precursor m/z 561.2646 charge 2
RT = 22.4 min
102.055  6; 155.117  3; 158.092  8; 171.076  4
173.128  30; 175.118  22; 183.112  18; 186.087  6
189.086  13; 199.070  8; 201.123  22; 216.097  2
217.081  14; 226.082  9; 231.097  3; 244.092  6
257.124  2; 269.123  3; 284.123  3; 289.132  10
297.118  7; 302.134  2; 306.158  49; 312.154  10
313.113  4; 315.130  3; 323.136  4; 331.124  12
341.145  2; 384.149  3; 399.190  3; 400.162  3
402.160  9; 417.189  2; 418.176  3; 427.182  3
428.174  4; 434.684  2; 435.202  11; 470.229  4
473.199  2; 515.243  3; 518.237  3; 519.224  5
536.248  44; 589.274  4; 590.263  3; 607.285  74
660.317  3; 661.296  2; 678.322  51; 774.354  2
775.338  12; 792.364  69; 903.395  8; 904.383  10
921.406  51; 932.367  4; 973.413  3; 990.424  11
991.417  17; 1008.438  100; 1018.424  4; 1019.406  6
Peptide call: ISENAATEMR - confident
Elemental formula: C44H76N14O18S; Theoretical neutral mass: 1120.5183 Da; Matched intensity: 94%; Backbone bonds with an ion: 9 of 9; Observed mass: 1120.515 Da
Explained peaks:
| m/z | ion |
|---|---|
| 102.055 | Imm-E |
| 158.092 | y1-NH3+ |
| 173.128 | a2+ |
| 175.118 | y1+ |
| 183.112 | b2-H2O+ |
| 186.087 | int NA |
| 189.086 | int SE-CO |
| 199.070 | int SE-H2O |
| 201.123 | b2+ |
| 216.097 | int EN-CO |
| 217.081 | int SE |
| 226.082 | int EN-H2O |
| 231.097 | int TE |
| 244.092 | int EN |
| 257.124 | int NAA |
| 284.123 | int ATE-H2O |
| 289.132 | y2-NH3+ |
| 297.118 | int ENA-H2O |
| 302.134 | int ATE |
| 306.158 | y2+ |
| 312.154 | b3-H2O+ |
| 313.113 | int SEN-H2O |
| 315.130 | int ENA |
| 331.124 | int SEN |
| 402.160 | int SENA |
| 417.189 | y3-H2O+ |
| 418.176 | y3-NH3+ |
| 427.182 | b4-NH3+ |
| 435.202 | y3+ |
| 515.243 | b5+ |
| 518.237 | y4-H2O+ |
| 519.224 | y4-NH3+ |
| 536.248 | y4+ |
| 589.274 | y5-H2O+ |
| 590.263 | y5-NH3+ |
| 607.285 | y5+ |
| 660.317 | y6-H2O+ |
| 661.296 | y6-NH3+ |
| 678.322 | y6+ |
| 774.354 | y7-H2O+ |
| 775.338 | y7-NH3+ |
| 792.364 | y7+ |
| 903.395 | y8-H2O+ |
| 904.383 | y8-NH3+ |
| 921.406 | y8+ |
| 990.424 | y9-H2O+ |
| 991.417 | y9-NH3+ |
| 1008.438 | y9+ |

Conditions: Conditions of this sample: run type: standard. How were the ions fragmented? By HCD. Material: synthetic peptides.